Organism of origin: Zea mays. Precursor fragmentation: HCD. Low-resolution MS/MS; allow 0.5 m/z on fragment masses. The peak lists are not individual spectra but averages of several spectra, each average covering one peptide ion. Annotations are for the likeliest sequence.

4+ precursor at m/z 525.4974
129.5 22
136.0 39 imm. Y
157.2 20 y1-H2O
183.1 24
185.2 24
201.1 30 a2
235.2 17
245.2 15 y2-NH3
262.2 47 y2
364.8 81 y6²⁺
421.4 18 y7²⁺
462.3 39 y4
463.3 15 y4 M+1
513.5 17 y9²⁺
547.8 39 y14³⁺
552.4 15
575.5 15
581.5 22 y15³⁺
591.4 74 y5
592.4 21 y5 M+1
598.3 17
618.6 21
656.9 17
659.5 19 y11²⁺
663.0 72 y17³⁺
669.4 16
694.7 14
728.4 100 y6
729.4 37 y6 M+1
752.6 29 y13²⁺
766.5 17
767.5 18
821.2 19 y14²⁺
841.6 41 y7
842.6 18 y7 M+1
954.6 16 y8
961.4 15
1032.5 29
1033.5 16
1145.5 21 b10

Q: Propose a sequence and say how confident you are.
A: LDETHDAYEALLHEAESR
Conf.: firm
Also possible: n/a

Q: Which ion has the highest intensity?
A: You are looking at y6 at m/z 728.4, which corresponds to the last 6 residues (HEAESR), charge 1+.

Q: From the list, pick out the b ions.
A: b10.

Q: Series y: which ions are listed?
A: y2, y4, y5, y6, y7, y8, y9, y11, y13, y14, y15 and y17.